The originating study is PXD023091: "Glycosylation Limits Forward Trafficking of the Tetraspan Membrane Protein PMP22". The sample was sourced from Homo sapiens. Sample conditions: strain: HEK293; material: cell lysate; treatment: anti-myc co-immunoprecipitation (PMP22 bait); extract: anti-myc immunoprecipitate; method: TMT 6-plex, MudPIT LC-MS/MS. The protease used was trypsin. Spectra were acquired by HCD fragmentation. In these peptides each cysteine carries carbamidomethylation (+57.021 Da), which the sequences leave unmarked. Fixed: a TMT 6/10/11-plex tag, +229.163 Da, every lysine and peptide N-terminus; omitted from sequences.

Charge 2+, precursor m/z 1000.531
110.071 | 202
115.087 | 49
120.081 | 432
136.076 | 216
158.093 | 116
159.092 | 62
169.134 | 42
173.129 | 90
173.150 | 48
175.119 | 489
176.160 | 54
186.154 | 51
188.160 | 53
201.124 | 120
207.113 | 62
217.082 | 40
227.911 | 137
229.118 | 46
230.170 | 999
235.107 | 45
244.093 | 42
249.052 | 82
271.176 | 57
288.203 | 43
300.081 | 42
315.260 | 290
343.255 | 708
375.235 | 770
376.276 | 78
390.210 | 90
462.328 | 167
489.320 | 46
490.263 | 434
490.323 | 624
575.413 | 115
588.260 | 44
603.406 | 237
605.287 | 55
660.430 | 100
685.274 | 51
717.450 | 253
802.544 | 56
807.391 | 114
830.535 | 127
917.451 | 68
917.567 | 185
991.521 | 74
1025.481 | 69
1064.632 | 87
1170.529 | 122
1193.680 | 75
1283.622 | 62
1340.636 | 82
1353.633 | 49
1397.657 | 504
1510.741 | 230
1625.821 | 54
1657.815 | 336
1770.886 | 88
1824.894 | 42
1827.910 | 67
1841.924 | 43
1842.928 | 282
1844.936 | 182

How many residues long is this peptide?
Residues: 16.

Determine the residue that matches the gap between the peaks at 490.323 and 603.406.
Between the peaks lies a gap of 113.083, matching leucine or isoleucine (L/I), for which the residue mass is 113.084.

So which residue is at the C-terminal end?
R (arginine).

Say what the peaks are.
ion	m/z
y1	175.119
y2	288.203
y3	375.235
y4	490.263
y5	605.287
y7	807.391
y10	1170.529
y11	1283.622
y12	1340.636
y13	1397.657
y14	1510.741
y15	1657.815
b1	343.255
b2	490.323
b3	603.406
b4	660.430
b5	717.450
b6	830.535
b7	917.567
b8	1064.632
b9	1193.680
b13	1625.821
y1-NH3	158.093
y2-NH3	271.176
y5-NH3	588.260
a1	315.260
a2	462.328
a3	575.413
a6	802.544
p-H2O++	991.521
internal-LS-CO	173.129
internal-LS	201.124
internal-SF-CO	207.113
internal-TD	217.082
internal-SF	235.107
Imm-F	120.081
cleaved tag	230.170

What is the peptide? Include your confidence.
LFIGGLSFETTDDSLR (99%)

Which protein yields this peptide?
Heterogeneous nuclear ribonucleoprotein A3 (HNRNPA3, P51991), residues 37 to 52.

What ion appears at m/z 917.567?
m/z 917.567: b7, the first 7 residues (LFIGGLS), charge 1+.